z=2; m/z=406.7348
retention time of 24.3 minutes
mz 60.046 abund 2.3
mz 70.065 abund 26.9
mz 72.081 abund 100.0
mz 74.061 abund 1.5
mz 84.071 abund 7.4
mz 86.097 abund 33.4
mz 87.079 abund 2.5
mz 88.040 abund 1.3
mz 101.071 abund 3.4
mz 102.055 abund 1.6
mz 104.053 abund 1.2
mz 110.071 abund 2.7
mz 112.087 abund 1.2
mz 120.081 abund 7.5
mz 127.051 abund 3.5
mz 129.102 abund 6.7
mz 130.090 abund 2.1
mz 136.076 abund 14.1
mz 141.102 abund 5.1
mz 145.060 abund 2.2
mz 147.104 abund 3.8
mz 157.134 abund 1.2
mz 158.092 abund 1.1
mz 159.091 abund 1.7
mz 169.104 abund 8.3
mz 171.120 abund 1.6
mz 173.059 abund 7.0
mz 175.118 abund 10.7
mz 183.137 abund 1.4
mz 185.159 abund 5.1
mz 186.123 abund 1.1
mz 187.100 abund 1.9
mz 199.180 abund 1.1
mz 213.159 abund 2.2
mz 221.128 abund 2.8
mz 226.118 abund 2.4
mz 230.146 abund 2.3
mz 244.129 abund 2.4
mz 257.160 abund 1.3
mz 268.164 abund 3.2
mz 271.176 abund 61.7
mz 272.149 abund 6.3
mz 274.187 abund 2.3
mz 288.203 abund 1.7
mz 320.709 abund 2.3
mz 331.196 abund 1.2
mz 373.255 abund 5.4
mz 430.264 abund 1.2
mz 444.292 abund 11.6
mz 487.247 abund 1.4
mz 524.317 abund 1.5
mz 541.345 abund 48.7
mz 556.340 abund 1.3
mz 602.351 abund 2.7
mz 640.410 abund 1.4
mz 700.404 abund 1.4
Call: GDVPAVVR [firm, 99%]
Modifications: none
Monoisotopic mass: 811.4552 Da
Mass error: -0.2 ppm
Matched intensity: 65%
Bond coverage: 6 of 7
From protein: Superoxide dismutase (GSMUA_199280.1, A0A804IDS8)
Precursor neutral mass: 811.455 Da
Order not shown by the fragments: G1-D2
Assigned peaks:
mz 60.046 abund 2.3 "?"
mz 70.065 abund 26.9 "imm. P"
mz 72.081 abund 100.0 "imm. V"
mz 74.061 abund 1.5 "?"
mz 84.071 abund 7.4 "?"
mz 86.097 abund 33.4 "?"
mz 87.079 abund 2.5 "?"
mz 88.040 abund 1.3 "imm. D"
mz 101.071 abund 3.4 "?"
mz 102.055 abund 1.6 "?"
mz 104.053 abund 1.2 "?"
mz 110.071 abund 2.7 "?"
mz 112.087 abund 1.2 "imm. R-17"
mz 120.081 abund 7.5 "?"
mz 127.051 abund 3.5 "?"
mz 129.102 abund 6.7 "?"
mz 130.090 abund 2.1 "?"
mz 136.076 abund 14.1 "?"
mz 141.102 abund 5.1 "?"
mz 145.060 abund 2.2 "a2"
mz 147.104 abund 3.8 "?"
mz 157.134 abund 1.2 "?"
mz 158.092 abund 1.1 "y1-17"
mz 159.091 abund 1.7 "?"
mz 169.104 abund 8.3 "?"
mz 171.120 abund 1.6 "?"
mz 173.059 abund 7.0 "?"
mz 175.118 abund 10.7 "y1"
mz 183.137 abund 1.4 "?"
mz 185.159 abund 5.1 "?"
mz 186.123 abund 1.1 "?"
mz 187.100 abund 1.9 "?"
mz 199.180 abund 1.1 "?"
mz 213.159 abund 2.2 "?"
mz 221.128 abund 2.8 "?"
mz 226.118 abund 2.4 "?"
mz 230.146 abund 2.3 "?"
mz 244.129 abund 2.4 "a3"
mz 257.160 abund 1.3 "y2-17"
mz 268.164 abund 3.2 "VPA internal"
mz 271.176 abund 61.7 "y5^2"
mz 272.149 abund 6.3 "?"
mz 274.187 abund 2.3 "y2"
mz 288.203 abund 1.7 "?"
mz 320.709 abund 2.3 "y6^2"
mz 331.196 abund 1.2 "?"
mz 373.255 abund 5.4 "y3"
mz 430.264 abund 1.2 "?"
mz 444.292 abund 11.6 "y4"
mz 487.247 abund 1.4 "?"
mz 524.317 abund 1.5 "y5-17"
mz 541.345 abund 48.7 "y5"
mz 556.340 abund 1.3 "?"
mz 602.351 abund 2.7 "?"
mz 640.410 abund 1.4 "y6"
mz 700.404 abund 1.4 "?"

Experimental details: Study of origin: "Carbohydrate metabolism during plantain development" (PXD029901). The specimen is from Musa AAB Group. The sample: material: fruit pulp; extract: phenol extraction, ammonium acetate precipitation, tryptic digest. The protein sample was treated with trypsin for digestion. Acquisition was done on Q Exactive.